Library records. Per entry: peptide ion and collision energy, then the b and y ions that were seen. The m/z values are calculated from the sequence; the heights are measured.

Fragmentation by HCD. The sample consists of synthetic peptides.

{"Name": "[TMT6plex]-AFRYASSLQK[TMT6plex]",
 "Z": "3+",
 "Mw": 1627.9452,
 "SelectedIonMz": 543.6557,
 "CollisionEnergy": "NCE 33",
 "masses": [302.692,376.276,463.258,504.334,506.774,563.316,617.418,627.346,664.880,704.450,791.482],
 "heights": [42.8,71.4,14.3,100.0,28.6,28.6,42.8,28.6,14.3,28.6,14.3],
 "annotation": ["b3 2+","y1","b6 2+","y2","b7 2+","b8 2+","y3","b9 2+","y9 2+","y4","y5"]}

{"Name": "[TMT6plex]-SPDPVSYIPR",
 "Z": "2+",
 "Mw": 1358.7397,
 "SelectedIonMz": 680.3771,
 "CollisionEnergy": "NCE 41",
 "masses": [175.119,272.172,317.202,385.256,529.282,548.319,626.335,635.351,725.403,734.420,812.435,831.472,946.499,975.498,1043.552,1088.583],
 "heights": [16.0,27.0,27.0,4.0,60.0,3.0,7.0,6.0,6.0,3.0,10.0,100.0,2.0,5.0,6.0,1.0],
 "annotation": ["y1","y2","b1","y3","b3","y4","b4","y5","b5","y6","b6","y7","y8","b7","y9","b8"]}

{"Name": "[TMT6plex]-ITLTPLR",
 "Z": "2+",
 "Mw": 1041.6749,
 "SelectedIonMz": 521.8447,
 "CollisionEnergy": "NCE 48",
 "masses": [175.119,288.203,343.254,385.256,444.302,486.303,557.386,599.388,658.434,700.435],
 "heights": [100.0,2.0,40.0,24.0,67.0,6.0,38.0,4.0,24.0,9.0],
 "annotation": ["y1","y2","b1","y3","b2","y4","b3","y5","b4","y6"]}

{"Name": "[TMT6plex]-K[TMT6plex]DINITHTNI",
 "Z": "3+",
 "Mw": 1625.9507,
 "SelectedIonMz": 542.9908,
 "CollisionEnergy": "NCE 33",
 "masses": [132.102,246.145,294.218,347.193,351.731,408.273,465.295,521.837,572.361,585.299,640.890,691.414,702.455,748.435,929.582,1042.666,1143.714],
 "heights": [2.0,12.0,2.0,9.0,23.0,3.0,21.0,30.0,100.0,1.0,37.0,11.0,1.0,2.0,1.0,2.0,6.0],
 "annotation": ["y1","y2","b1 2+","y3","b2 2+","b3 2+","b4 2+","b5 2+","b6 2+","y5","b7 2+","b8 2+","b2","b9 2+","b4","b5","b6"]}

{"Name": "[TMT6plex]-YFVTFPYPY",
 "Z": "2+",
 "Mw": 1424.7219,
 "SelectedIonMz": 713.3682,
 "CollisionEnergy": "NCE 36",
 "masses": [182.081,279.134,393.234,442.197,540.302,639.370,740.418,887.486,984.539,1147.603],
 "heights": [2.0,100.0,15.0,2.0,29.0,32.0,62.0,47.0,5.0,6.0],
 "annotation": ["y1","y2","b1","y3","b2","b3","b4","b5","b6","b7"]}

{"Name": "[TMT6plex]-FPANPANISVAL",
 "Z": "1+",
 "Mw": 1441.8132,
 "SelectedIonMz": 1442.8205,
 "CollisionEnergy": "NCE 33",
 "masses": [377.239,474.291,545.328,659.371,756.424,784.456,827.461,941.504,1054.588,1066.589,1141.620,1240.689,1311.726],
 "heights": [91.0,11.0,28.0,100.0,8.0,6.0,19.0,46.0,18.0,3.0,16.0,3.0,3.0],
 "annotation": ["b1","b2","b3","b4","b5","y8","b6","b7","b8","y11","b9","b10","b11"]}

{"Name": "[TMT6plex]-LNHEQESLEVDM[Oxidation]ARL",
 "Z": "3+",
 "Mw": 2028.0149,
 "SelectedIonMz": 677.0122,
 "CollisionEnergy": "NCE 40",
 "masses": [132.102,288.203,297.682,343.254,359.240,362.203,426.232,457.297,481.752,490.754,506.276,525.268,534.270,594.356,621.302,655.333,720.371,723.399,849.413,851.457,962.498,980.500,1049.530,1067.532],
 "heights": [1.0,4.0,47.0,16.0,8.0,48.0,37.0,100.0,5.0,22.0,7.0,22.0,14.0,48.0,7.0,3.0,6.0,30.0,6.0,4.0,2.0,2.0,3.0,2.0],
 "annotation": ["y1","y2","b3 2+","b1","y3","b4 2+","b5 2+","b2","y8 2+","b6 2+","y4","y9 2+","b7 2+","b3","y5","b9 2+","y6","b4","y7","b5","y8","b6","y9","b7"]}

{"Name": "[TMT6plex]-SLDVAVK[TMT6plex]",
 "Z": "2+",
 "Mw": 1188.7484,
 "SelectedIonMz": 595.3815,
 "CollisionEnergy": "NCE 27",
 "masses": [317.202,376.276,430.286,475.344,545.313,644.382,645.450,715.419,760.477,814.487,873.561],
 "heights": [21.0,37.0,19.0,22.0,100.0,18.0,82.0,18.0,18.0,22.0,8.0],
 "annotation": ["b1","y1","b2","y2","b3","b4","y4","b5","y5","b6","y6"]}

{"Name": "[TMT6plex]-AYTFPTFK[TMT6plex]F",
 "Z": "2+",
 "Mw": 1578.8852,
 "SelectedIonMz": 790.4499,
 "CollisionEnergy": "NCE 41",
 "masses": [301.207,464.271,523.344,565.318,640.350,670.413,707.910,712.387,771.460,809.440,868.513,910.487,1015.581,1057.556,1116.629,1279.692],
 "heights": [90.0,77.0,40.0,100.0,8.0,25.0,5.0,58.0,14.0,4.0,100.0,11.0,18.0,6.0,11.0,9.0],
 "annotation": ["b1","b2","y2","b3","y8 2+","y3","b8 2+","b4","y4","b5","y5","b6","y6","b7","y7","y8"]}

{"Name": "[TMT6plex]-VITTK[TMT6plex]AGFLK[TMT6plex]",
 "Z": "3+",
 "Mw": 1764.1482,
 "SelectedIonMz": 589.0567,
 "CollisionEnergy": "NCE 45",
 "masses": [329.239,376.276,442.323,489.360,501.342,536.860,543.370,561.376,565.371,611.900,636.428,638.905,644.418,662.424,693.450,695.447,718.966,764.487],
 "heights": [100.0,53.0,46.0,28.0,13.0,6.0,27.0,7.0,11.0,8.0,13.0,6.0,19.0,15.0,37.0,4.0,7.0,42.0],
 "annotation": ["b1","y1","b2","y2","b5 2+","b6 2+","b3","y6 2+","b7 2+","y7 2+","y3","b8 2+","b4","y8 2+","y4","b9 2+","y9 2+","y5"]}

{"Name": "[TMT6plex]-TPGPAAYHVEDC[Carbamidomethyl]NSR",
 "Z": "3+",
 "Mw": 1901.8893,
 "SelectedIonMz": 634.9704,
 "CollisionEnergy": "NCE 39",
 "masses": [175.119,262.151,331.218,376.194,485.292,508.714,512.774,536.225,562.309,590.246,625.765,626.830,651.252,653.382,684.343,709.810,724.419,738.320,780.294,786.847,879.362,887.482,1016.421,1179.485,1250.522],
 "heights": [20.0,7.0,51.0,5.0,60.0,46.0,29.0,58.0,5.0,5.0,3.0,5.0,28.0,51.0,6.0,5.0,95.0,5.0,96.0,13.0,100.0,83.0,33.0,8.0,3.0],
 "annotation": ["y1","y2","b1","y3","b3","y8 2+","b8 2+","y4","b9 2+","y9 2+","y10 2+","b10 2+","y5","b5","b11 2+","y12 2+","b6","y13 2+","y6","y14 2+","y7","b7","y8","y9","y10"]}

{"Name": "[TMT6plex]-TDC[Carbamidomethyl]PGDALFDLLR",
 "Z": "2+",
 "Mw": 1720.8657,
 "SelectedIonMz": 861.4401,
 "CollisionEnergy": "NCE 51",
 "masses": [175.119,288.203,331.218,401.287,446.245,516.314,606.275,663.382,703.328,760.350,847.504,875.377,946.414,1059.498],
 "heights": [100.0,12.0,20.0,43.0,80.0,3.0,45.0,2.0,2.0,5.0,8.0,48.0,10.0,1.0],
 "annotation": ["y1","y2","b1","y3","b2","y4","b3","y5","b4","b5","y7","b6","b7","b8"]}

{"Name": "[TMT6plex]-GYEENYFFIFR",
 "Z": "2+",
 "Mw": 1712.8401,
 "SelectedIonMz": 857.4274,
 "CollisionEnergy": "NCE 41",
 "masses": [175.119,287.192,322.187,435.271,450.255,579.298,582.340,708.340,729.408,822.383,892.472,985.446,1006.515,1132.515,1135.557,1264.600,1279.583,1427.663],
 "heights": [61.0,27.0,15.0,9.0,20.0,30.0,10.0,34.0,8.0,100.0,7.0,53.0,14.0,24.0,11.0,5.0,7.0,3.0],
 "annotation": ["y1","b1","y2","y3","b2","b3","y4","b4","y5","b5","y6","b6","y7","b7","y8","y9","b8","y10"]}